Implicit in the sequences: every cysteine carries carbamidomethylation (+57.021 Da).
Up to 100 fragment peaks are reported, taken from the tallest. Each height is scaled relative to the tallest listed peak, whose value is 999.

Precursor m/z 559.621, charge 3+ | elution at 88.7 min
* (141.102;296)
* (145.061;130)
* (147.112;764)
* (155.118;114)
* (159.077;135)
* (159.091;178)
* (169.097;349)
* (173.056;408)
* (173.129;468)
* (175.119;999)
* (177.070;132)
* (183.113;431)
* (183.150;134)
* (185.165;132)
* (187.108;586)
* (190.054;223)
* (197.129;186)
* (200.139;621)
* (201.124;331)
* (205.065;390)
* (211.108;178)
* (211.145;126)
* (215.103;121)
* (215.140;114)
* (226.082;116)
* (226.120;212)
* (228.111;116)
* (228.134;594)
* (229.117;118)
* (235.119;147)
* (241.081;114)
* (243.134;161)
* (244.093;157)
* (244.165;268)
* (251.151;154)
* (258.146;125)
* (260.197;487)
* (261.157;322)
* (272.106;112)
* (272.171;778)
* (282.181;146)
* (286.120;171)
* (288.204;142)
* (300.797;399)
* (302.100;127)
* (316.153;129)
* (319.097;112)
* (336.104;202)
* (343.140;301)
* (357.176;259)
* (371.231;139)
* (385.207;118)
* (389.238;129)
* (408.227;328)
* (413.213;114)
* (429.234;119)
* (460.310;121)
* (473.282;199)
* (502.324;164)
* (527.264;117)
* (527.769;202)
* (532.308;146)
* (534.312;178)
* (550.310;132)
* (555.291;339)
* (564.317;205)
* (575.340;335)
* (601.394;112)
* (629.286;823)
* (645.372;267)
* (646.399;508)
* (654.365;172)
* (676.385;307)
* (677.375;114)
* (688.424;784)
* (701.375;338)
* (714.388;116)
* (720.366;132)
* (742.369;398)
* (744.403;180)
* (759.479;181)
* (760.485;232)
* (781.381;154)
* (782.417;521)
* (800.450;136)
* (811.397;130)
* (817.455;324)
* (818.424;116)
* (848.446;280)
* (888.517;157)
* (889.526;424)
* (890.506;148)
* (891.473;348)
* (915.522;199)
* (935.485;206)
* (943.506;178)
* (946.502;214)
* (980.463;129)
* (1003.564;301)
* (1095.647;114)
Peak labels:
m/z 147.112: y1
m/z 260.197: y2
m/z 389.238: y3
m/z 502.324: y4
m/z 601.394: y5
m/z 688.424: y6
m/z 848.446: y7
m/z 935.485: y8
m/z 629.286: b5
m/z 742.369: b6
m/z 371.231: y3-H2O
m/z 811.397: b7-H2O
Best candidate: VRDEELSCSVLELK
Estimated confidence: 99%
Modifications: only the fixed ones | Molecular formula: C70H121N19O26S | Calculated monoisotopic mass: 1675.8451 Da | Explained intensity: 17% | Bond coverage: 9 of 13 | Precursor neutral mass: 1675.841 Da | Specificity: one end was not made by the enzyme | Residues the ladder does not order: V1-E5

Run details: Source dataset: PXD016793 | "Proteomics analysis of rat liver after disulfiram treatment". The sample was taken from Rattus norvegicus. Sample conditions: strain: Sprague-Dawley; material: liver; treatment: disulfiram; dose: 100 mg/kg body weight; medium: standard diet; time: 12 weeks. Enzyme used for proteolysis: trypsin. The mass spectrometer used was Q Exactive, with HCD as the fragmentation method.